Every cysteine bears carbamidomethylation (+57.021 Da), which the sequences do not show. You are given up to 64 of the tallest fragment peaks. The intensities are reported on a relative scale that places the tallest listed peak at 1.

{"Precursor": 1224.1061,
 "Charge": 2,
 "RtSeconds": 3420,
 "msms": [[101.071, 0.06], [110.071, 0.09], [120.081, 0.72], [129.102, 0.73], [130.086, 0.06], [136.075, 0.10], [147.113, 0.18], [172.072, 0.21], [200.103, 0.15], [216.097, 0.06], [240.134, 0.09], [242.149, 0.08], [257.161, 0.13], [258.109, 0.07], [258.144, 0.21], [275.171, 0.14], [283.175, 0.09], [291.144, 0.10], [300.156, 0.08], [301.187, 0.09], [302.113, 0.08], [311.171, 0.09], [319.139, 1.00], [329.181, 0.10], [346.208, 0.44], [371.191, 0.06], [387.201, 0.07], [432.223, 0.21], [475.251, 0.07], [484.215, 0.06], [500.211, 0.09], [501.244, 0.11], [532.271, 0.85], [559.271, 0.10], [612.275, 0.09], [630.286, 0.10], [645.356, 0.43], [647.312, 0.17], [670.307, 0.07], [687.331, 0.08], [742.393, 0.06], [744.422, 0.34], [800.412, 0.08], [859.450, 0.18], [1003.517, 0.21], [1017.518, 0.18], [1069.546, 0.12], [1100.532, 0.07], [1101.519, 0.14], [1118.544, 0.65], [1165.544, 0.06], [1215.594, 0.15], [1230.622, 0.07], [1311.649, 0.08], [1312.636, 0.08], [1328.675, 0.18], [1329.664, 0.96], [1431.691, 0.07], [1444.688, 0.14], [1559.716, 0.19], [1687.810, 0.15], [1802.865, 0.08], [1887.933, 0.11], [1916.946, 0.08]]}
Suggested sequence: NGFIQSLKDDPSQSAN[Deamidated]VLGEAQK 0.99
Modified residues: deamidation on N16; Chemical formula: C104H167N29O39; Error: +0.0 ppm; Backbone bonds with an ion: 19 of 22; Protein match: Immunoglobulin G-binding protein A (spa, P38507); Position in protein: 62-84; Measured neutral mass: 2446.198 Da
Identified fragments:
mz,ion
101.071,imm(Q)
120.081,imm(F)
129.102,y1-H2O+
130.086,y1-NH3+
147.113,y1+
172.072,b2+
200.103,int AQ
216.097,int QS
242.149,int IQ
257.161,y2-H2O+
258.109,int GEA
258.144,y2-NH3+
275.171,y2+
291.144,a3+
300.156,int LGE
302.113,b3-NH3+
319.139,b3+
329.181,y3-NH3+
346.208,y3+
371.191,int LGEA
432.223,b4+
475.251,y4+
532.271,y5+
630.286,b6-NH3+
645.356,y6+
647.312,b6+
742.393,b7-H2O+
744.422,y7+
859.450,y8+
1003.517,b9+
1017.518,y10+
1100.532,b10-H2O+
1101.519,b10-NH3+
1118.544,b10+
1215.594,b11+
1311.649,y13-H2O+
1312.636,y13-NH3+
1329.664,y13+
1444.688,y14+
1559.716,y15+
1687.810,y16+
1802.865,b17+
1887.933,y18+

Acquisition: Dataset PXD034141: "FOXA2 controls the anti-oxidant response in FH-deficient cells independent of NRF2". Biological source: Mus musculus. Digestion: trypsin. Fragment spectra were generated by HCD and measured on Q Exactive HF.